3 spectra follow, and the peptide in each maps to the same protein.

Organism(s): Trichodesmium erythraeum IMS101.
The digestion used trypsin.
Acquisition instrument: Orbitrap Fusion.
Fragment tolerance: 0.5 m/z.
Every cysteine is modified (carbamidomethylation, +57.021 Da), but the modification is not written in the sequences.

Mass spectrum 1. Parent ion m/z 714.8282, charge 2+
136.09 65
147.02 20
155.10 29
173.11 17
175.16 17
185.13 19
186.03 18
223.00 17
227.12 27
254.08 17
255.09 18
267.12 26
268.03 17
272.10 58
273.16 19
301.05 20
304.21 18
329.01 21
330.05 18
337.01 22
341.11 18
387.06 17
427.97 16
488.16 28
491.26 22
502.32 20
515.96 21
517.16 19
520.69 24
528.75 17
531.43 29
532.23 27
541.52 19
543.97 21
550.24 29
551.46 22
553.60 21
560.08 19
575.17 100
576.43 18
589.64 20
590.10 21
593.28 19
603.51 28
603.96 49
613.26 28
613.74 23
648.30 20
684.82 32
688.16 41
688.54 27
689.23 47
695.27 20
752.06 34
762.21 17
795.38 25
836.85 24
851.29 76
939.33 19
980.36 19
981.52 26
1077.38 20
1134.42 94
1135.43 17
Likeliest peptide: MYGPEYLSSEPR 99%
Marked peaks: immonium Y at 136.09, y1 at 175.16, y2-H2O at 254.08, y2-NH3 at 255.09, a2 at 267.12, y2 at 272.10, y4 at 488.16, b5-H2O at 560.08, y5 at 575.17, y6 at 688.16, y7 at 851.29, y8 at 980.36, y9 at 1077.38, y10 at 1134.42, y10 iso1 at 1135.43

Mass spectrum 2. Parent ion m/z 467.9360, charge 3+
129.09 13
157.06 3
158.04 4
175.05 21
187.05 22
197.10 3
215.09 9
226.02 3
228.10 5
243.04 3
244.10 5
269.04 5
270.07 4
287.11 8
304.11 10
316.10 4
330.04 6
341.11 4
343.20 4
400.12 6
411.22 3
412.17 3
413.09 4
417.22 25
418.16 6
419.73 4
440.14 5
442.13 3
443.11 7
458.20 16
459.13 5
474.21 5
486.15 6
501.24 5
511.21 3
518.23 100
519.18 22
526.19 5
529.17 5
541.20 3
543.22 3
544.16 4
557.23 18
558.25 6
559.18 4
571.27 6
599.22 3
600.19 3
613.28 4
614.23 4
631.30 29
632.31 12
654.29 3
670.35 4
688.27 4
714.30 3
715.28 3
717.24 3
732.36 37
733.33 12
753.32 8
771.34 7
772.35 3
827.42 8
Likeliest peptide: VKDDVLTITLER 99%
Marked peaks: y1-H2O at 157.06, y1-NH3 at 158.04, y1 at 175.05, b2 at 228.10, y2-NH3 at 287.11, y2 at 304.11, b3 at 343.20, y3-NH3 at 400.12, y3 at 417.22, y3 iso1 at 418.16, b4-H2O at 440.14, b4 at 458.20, b4 iso1 at 459.13, y4-NH3 at 501.24, y4 at 518.23, y4 iso1 at 519.18, b5 at 557.23, b5 iso1 at 558.25, y5-H2O at 613.28, y5 at 631.30, y5 iso1 at 632.31, b6 at 670.35, y6 at 732.36, y6 iso1 at 733.33, b7-H2O at 753.32, b7 at 771.34, b7 iso1 at 772.35

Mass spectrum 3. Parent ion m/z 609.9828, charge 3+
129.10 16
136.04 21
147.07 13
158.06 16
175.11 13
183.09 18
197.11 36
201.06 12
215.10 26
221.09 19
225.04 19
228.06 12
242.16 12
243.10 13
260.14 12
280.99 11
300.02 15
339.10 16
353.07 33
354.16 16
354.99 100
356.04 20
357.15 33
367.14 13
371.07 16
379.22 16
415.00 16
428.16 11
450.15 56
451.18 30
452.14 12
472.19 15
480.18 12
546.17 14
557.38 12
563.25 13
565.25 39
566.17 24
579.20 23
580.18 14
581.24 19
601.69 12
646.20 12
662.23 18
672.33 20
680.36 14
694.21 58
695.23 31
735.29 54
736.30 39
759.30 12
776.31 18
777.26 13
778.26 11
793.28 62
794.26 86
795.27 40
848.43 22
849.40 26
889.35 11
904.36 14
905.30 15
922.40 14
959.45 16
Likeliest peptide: QTHITVNLQVEDAGFR 99%
Marked peaks: y1 at 175.11, a3 at 339.10, b3 at 367.14, y3 at 379.22, y4 at 450.15, b4 at 480.18, b5-H2O at 563.25, y5 at 565.25, b5 at 581.24, b6 at 680.36, y6 at 694.21, y6 iso1 at 695.23, b7-H2O or y7-NH3 at 776.31, y7 at 793.28, b7 at 794.26, b7 iso1 at 795.27, y8-NH3 at 904.36

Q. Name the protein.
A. DNA topoisomerase 1 (topA, Q11AC4).

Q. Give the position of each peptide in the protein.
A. MYGPEYLSSEPR (343-354), QTHITVNLQVEDAGFR (410-425), VKDDVLTITLER (767-778).

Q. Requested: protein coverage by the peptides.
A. 5% of the protein: 40 of 874 residues.